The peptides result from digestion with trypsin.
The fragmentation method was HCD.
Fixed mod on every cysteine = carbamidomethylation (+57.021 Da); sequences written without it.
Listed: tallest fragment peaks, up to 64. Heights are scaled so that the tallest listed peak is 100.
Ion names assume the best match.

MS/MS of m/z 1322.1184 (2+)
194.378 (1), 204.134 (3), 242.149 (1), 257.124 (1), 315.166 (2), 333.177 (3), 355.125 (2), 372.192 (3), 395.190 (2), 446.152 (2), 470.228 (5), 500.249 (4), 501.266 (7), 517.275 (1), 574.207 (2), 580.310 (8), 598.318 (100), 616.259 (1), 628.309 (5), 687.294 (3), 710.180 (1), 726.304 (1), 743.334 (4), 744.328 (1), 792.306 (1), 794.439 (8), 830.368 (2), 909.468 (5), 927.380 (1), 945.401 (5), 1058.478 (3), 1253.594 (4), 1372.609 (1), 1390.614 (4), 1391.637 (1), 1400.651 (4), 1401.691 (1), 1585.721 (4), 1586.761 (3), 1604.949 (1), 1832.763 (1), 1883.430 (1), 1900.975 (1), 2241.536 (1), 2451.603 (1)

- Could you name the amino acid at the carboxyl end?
  Lysine, symbol K.

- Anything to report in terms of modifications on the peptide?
  Yes, namely cyclisation to pyroglutamate on the N-terminus.

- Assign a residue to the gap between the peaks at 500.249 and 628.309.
  Measured gap 128.060 versus residue mass 128.059: a match to glutamine (Q).

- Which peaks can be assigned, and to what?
  204.134 -> y2+; 333.177 -> y3+; 501.266 -> y5+; 598.318 -> y6+; 794.439 -> y8+; 909.468 -> y9+; 1253.594 -> y12+; 372.192 -> b3+; 500.249 -> b4+; 628.309 -> b5+; 743.334 -> b6+; 830.368 -> b7+; 945.401 -> b8+; 1058.478 -> b9+; 1390.614 -> b12+; 315.166 -> y3-H2O+; 580.310 -> y6-H2O+; 726.304 -> b6-NH3+; 927.380 -> b8-H2O+; 1372.609 -> b12-H2O+; 1832.763 -> b16-NH3+; 242.149 -> int(LQ); 257.124 -> int(QQ); 395.190 -> int(PPAE); 446.152 -> int(QDSD); 517.275 -> int(FLQQ)

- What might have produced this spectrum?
  [Gln->pyro-Glu]-QFLQQDSDLGQFSQEDPVPPAEGK
Confidence: 99%
Competing matches: n/a

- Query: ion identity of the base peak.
  m/z 598.318 = y6+; the last 6 residues (PPAEGK), charge 1+.

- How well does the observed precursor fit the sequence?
  Since the calculated m/z is 1322.1141, the error works out to +3.3 ppm.

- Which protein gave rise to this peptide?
  Protein TESPA1 (TESPA1, A2RU30), residues 328 to 351.